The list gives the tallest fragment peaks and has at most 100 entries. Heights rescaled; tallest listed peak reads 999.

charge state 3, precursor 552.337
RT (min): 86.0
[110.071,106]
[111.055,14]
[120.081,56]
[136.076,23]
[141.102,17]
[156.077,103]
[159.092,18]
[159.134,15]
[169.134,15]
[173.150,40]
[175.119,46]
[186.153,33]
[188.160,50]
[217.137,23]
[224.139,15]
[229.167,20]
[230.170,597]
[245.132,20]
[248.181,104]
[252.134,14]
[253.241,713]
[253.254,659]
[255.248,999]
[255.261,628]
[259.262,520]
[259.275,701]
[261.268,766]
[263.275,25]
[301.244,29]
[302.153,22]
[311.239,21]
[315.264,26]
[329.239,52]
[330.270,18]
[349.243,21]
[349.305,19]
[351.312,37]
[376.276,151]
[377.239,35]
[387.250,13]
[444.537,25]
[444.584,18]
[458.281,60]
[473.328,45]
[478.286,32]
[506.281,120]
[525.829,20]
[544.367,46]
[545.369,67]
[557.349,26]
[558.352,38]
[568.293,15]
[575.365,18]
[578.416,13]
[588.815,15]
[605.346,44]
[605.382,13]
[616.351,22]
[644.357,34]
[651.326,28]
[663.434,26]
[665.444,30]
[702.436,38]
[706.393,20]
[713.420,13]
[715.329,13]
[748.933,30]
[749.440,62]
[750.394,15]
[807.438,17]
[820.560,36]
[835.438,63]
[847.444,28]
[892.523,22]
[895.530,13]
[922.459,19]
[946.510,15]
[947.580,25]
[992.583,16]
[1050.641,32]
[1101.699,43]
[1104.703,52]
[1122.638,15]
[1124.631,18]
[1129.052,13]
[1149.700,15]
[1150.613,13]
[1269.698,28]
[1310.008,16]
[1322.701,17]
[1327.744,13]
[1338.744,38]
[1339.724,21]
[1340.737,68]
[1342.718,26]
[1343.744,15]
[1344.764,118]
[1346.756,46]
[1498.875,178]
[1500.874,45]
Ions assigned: cleaved tag 230.170; y1 376.276; b2 506.281; b5 835.438; immonium F 120.081; b3 605.346; y3 820.560; b1 377.239; a2 478.286; y5 1050.641; a1 349.243; b4 706.393; y5^2 525.829; b6 922.459; y6^2 575.365; a5 807.438
Match: (+229.16)-FEVTESK(+229.16)K(+229.16) [90%]
PTMs: a TMT 6/10/11-plex tag on the N-terminus, a TMT 6/10/11-plex tag on K7 and a TMT 6/10/11-plex tag on K8
Theoretical neutral mass: 1653.9910 Da
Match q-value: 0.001
Source protein: Iron-binding zinc finger CDGSH type domain-containing protein (MGAL_10B089103, A0A8B6GLU3)
Location: 108-115
Residues the ladder does not order: none

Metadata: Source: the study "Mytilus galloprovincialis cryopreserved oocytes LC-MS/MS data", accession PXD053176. Derived from Mytilus galloprovincialis. Sample details: material: oocytes; multiplexed conditions: seawater control, DMSO 1.5 M, ethylene glycol 1.5 M, each cryoprotectant with flash freezing or monitored slow freezing; fraction: 5. Proteins were digested with trypsin. Spectrometer: LTQ Orbitrap Elite.